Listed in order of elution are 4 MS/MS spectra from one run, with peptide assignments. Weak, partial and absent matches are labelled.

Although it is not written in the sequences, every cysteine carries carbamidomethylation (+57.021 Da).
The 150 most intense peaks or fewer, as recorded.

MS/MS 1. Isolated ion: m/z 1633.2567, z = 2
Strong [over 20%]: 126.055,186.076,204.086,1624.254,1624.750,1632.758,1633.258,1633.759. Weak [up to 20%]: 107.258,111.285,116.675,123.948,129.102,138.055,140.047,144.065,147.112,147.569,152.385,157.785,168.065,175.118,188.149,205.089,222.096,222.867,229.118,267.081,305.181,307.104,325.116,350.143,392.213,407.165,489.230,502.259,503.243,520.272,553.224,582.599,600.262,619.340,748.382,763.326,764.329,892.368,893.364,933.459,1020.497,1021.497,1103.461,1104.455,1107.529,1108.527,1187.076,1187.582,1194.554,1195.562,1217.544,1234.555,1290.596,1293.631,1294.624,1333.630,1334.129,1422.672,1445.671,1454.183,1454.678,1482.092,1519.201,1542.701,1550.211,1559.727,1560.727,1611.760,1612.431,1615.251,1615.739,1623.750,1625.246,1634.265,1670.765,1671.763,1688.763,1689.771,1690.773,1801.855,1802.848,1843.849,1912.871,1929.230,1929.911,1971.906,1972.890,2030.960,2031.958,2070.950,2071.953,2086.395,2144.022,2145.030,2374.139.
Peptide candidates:
1) DIENQYETQITQIEHEVSSSGQEVQSSAK via the M+1 peak (0.90)
Marked peaks: 147.112 [y1] | 305.181 [y3] | 392.213 [y4] | 520.272 [y5] | 619.340 [y6] | 748.382 [y7] | 933.459 [y9] | 1020.497 [y10] | 1107.529 [y11] | 1194.554 [y12] | 1293.631 [y13] | 1422.672 [y14] | 1559.727 [y15] | 1688.763 [y16] | 1801.855 [y17] | 1929.911 [y18] | 2030.960 [y19] | 1187.076 [y22²⁺] | 1454.183 [y26²⁺] | 229.118 [b2] | 600.262 [b5] | 763.326 [b6] | 892.368 [b7] | 1234.555 [b10] | 1971.906 [b16] | 2070.950 [b17] | 129.102 [y1-H2O] | 502.259 [y5-H2O] | 503.243 [y5-NH3] | 1542.701 [y15-NH3] | 1670.765 [y16-H2O] | 1912.871 [y18-NH3] | 1103.461 [b9-H2O] | 1623.750 [parent-H2O²⁺] | 1624.254 [parent-NH3²⁺] | 1632.758 [parent²⁺] | 764.329 [b6+i] | 893.364 [b7+i] | 1021.497 [y10+i] | 1104.455 [b9-H2O+i] | 1108.527 [y11+i] | 1187.582 [y22²⁺+i] | 1195.562 [y12+i] | 1294.624 [y13+i] | 1454.678 [y26²⁺+i] | 1560.727 [y15+i] | 1624.750 [parent-NH3²⁺+i] | 1625.246 [parent-NH3²⁺+2i] | 1633.258 [parent²⁺+i] | 1633.759 [parent²⁺+2i] | 1634.265 [parent²⁺+3i] | 1671.763 [y16-H2O+i] | 1689.771 [y16+i] | 1690.773 [y16+2i] | 1802.848 [y17+i] | 2031.958 [y19+i] | 2071.953 [b17+i]

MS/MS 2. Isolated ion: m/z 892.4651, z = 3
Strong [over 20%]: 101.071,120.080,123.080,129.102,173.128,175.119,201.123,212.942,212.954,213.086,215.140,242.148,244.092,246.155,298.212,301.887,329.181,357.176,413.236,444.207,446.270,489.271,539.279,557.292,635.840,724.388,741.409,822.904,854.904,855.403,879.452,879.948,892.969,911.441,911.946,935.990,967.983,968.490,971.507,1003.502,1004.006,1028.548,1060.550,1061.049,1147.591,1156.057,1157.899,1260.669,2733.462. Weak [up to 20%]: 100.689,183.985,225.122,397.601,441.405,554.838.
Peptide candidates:
1) SLQDIIAILGM[Oxidation]DELSED[Methyl]DKLTVAR (0.35)
2) SLQDIIAILGM[Oxidation]DELSEDD[Methyl]KLTVAR (0.35)
3) SLQDIIAILGM[Oxidation]DELSE[Methyl]DDKLTVAR (0.15)
4) SLQDIIAILGM[Oxidation]DELSEDDK[Methyl]LTVAR (0.05)
Marked peaks, assuming the first: 175.119 [y1] | 246.155 [y2] | 446.270 [y4] | 1060.550 [y9] | 1147.591 [y10] | 1260.669 [y11] | 854.904 [y15²⁺] | 911.441 [y16²⁺] | 967.983 [y17²⁺] | 1003.502 [y18²⁺] | 201.123 [b2] | 329.181 [b3] | 444.207 [b4] | 557.292 [b5] | 741.409 [b7] | 822.904 [y15-CH4SO²⁺] | 935.990 [y17-CH4SO²⁺] | 971.507 [y18-CH4SO²⁺] | 539.279 [b5-H2O] | 724.388 [b7-NH3] | 173.128 [a2] | 215.140 [internal LT] | 242.148 [internal LQ] | 244.092 [internal QD] | 298.212 [internal IIA] | 357.176 [internal LQD] | 413.236 [internal DIIA] | 101.071 [Imm-Q] | 855.403 [y15²⁺+i] | 911.946 [y16²⁺+i] | 968.490 [y17²⁺+i] | 1004.006 [y18²⁺+i]

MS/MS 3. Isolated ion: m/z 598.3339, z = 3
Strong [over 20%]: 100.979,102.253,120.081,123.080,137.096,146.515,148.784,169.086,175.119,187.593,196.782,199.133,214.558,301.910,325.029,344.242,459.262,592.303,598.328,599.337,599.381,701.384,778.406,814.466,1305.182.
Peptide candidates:
1) IPTFIELLSSVSSTAAR via the M+1 peak (0.90)
Marked peaks: 175.119 [y1] | 592.303 [y6] | 778.406 [y8] | 459.262 [b4] | 701.384 [b6] | 814.466 [b7] | 120.081 [Imm-F]

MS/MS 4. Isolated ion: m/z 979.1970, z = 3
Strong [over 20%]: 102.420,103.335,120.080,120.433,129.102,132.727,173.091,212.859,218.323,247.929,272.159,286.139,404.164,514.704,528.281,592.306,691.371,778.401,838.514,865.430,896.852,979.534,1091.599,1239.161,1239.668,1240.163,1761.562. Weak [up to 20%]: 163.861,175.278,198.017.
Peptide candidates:
1) TAVADPGDIFRIPTFIELLSSVSSTAAR via the M+1 peak (0.90)
Marked peaks: 592.306 [y6] | 691.371 [y7] | 778.401 [y8] | 865.430 [y9] | 1091.599 [y11] | 1239.161 [y23²⁺] | 173.091 [b2] | 272.159 [b3] | 286.139 [internal VAD] | 120.080 [Imm-F] | 1239.668 [y23²⁺+i] | 1240.163 [y23²⁺+2i]

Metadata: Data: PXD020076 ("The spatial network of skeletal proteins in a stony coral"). The biological material was derived from Stylophora pistillata. Conditions of this sample: material: skeleton (cleaned skeletal powder); treatment: BS3 cross-linking; extract: EDTA-insoluble skeletal organic matrix. The enzyme used for digestion was trypsin. Run on Q Exactive HF.